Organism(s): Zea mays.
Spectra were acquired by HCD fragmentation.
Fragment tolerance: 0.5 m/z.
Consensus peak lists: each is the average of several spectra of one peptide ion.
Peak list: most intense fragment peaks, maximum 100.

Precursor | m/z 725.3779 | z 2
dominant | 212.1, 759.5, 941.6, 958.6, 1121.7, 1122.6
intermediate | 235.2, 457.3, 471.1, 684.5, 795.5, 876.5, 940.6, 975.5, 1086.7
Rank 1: GATVYQAGYHVGVK
P(correct): 60%
Competing matches: other, probability 40%
Assigned peaks: [(212.1, "b3-H2O"), (684.5, "y6-H2O"), (759.5, "y7"), (940.6, "y9-H2O"), (941.6, "y9-NH3"), (958.6, "y9"), (1121.7, "y10"), (1122.6, "y10 iso1")]